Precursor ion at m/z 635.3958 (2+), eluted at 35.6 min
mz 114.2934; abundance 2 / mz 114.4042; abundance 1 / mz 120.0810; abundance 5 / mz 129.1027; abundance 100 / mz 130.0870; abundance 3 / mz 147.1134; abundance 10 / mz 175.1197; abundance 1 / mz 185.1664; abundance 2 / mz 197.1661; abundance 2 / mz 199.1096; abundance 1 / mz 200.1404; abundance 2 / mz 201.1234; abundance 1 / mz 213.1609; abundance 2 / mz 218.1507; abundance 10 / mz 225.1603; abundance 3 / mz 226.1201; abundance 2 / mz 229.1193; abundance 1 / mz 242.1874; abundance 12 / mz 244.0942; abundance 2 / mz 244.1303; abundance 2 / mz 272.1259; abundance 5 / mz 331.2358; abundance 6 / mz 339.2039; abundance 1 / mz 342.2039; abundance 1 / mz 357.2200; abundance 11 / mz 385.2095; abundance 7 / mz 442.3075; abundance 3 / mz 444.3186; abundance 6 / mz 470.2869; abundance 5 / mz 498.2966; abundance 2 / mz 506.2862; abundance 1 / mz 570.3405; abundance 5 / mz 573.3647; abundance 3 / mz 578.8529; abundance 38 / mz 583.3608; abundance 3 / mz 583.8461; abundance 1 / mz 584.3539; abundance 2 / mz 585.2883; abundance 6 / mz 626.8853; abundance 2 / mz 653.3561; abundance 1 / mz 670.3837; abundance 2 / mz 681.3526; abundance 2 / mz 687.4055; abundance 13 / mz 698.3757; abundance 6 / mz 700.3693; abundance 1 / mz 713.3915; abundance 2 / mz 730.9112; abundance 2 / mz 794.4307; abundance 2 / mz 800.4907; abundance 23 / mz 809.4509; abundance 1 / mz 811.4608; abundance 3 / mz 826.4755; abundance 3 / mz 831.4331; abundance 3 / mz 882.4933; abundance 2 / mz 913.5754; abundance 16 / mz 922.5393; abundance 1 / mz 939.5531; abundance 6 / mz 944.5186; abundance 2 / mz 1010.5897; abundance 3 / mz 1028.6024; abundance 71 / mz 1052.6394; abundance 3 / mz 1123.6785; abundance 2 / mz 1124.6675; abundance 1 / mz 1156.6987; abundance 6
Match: IKDILNELLAK
Chance of being right: 99%
PTMs: none
Elemental formula: C58H104N14O17
Monoisotopic mass: 1268.7704 Da
Precursor error: +5.2 ppm
Share of listed intensity explained: 80%
Cleavages seen: 10 of 10
Protein: ATP-dependent Clp protease proteolytic subunit (clpP, A0A1M6IYQ1)
Neutral mass: 1268.777 Da
What each peak is:
147.1134 → y1
218.1507 → y2
331.2358 → y3
444.3186 → y4
573.3647 → y5
687.4055 → y6
800.4907 → y7
913.5754 → y8
1028.6024 → y9
1156.6987 → y10
578.8529 → y10²⁺
242.1874 → b2
826.4755 → b7
939.5531 → b8
1052.6394 → b9
1123.6785 → b10
129.1027 → y1-H2O
130.0870 → y1-NH3
200.1404 → y2-H2O
201.1234 → y2-NH3
670.3837 → y6-NH3
1010.5897 → y9-H2O
570.3405 → y10-NH3²⁺
225.1603 → b2-NH3
339.2039 → b3-H2O
809.4509 → b7-NH3
626.8853 → prec-NH3²⁺
229.1193 → int(DI)
244.0942 → int(NE)
244.1303 → int(KD)
342.2039 → int(DIL)

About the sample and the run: Species: Desulfofundulus sp. TPOSR. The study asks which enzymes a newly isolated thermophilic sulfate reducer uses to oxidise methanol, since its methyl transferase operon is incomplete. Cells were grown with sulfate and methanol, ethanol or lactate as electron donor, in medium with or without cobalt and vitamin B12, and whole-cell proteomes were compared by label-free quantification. Sample details: strain: TPOSR (DSM 110707); genome: GCF_011393055.1; material: cells; treatment: lactate (20 mM) as electron donor; time: mid-exponential phase. The protease used was trypsin. Spectra from Orbitrap Exploris 480, fragmentation method HCD.